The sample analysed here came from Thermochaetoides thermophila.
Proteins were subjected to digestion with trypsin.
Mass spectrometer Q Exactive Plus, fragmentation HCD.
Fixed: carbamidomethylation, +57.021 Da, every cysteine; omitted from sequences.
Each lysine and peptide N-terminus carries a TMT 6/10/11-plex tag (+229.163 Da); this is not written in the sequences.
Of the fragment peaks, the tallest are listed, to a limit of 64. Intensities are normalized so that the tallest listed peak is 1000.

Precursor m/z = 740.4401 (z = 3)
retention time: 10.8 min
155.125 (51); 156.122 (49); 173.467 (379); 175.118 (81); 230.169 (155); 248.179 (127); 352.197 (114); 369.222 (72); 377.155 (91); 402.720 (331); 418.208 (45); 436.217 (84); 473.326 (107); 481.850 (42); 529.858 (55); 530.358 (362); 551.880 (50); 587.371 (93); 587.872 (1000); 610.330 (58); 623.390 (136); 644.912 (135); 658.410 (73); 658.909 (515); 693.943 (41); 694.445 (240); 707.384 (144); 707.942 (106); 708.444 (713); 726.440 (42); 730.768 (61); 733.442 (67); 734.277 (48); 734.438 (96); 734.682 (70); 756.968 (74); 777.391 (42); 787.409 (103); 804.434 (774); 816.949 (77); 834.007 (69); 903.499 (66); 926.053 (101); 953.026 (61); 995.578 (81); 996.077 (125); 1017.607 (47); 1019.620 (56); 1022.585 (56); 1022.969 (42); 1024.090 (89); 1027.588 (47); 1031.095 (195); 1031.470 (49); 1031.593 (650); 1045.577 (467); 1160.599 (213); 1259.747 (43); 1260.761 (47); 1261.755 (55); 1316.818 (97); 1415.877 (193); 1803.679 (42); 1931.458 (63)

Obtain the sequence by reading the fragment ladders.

A precursor at m/z 740.4401 with charge 3+ means a neutral mass of 2218.298 Da.

y series | from C-terminus | start H2O + H+ (19.018):
y1 175.118: +156.100 = R
y3 369.222: +194.104 = perhaps P + P
y 610.330: +241.108 = an open gap
y 707.384: +97.054 = P
y 804.434: +97.050 = P
y 903.499: +99.065 = V
y 1045.577: +142.078 = perhaps A + A
y 1160.599: +115.022 = D
How far from the last y ion to MH+? 1058.71 = an open gap

b ladder (N-terminus first), start = proton (1.007):
b 1316.818: +1315.811 = an open gap
b 1415.877: +99.059 = V

From these steps alone: [gap 1058.71]D[gap 142.078]VPP[gap 241.108][gap 194.104]R.

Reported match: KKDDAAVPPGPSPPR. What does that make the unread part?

Gap 1058.71 -> [+229.1629]-K[+229.1629]K[+229.1629]D (1058.706)
Gap 142.078 -> AA (142.074)
Gap 241.108 -> GPS (241.106)
Gap 194.104 -> PP (194.106)
Total: 2218.304 Da calculated, 2218.298 Da from the precursor.

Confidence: 0.99
Peak assignments:
175.12: y1
369.22: y3
610.33: y6
707.38: y7
804.43: y8
402.72: y8 2+
903.50: y9
1045.58: y11
1160.60: y12
816.95: y14 2+
530.36: b3 2+
587.87: b4 2+
623.39: b5 2+
1316.82: b6
658.91: b6 2+
1415.88: b7
708.44: b7 2+
756.97: b8 2+
834.01: b10 2+
926.05: b12 2+
352.20: y3-NH3
787.41: y8-NH3
734.44: p-H2O 3+
436.22: int. PPGPS
230.17: tag ion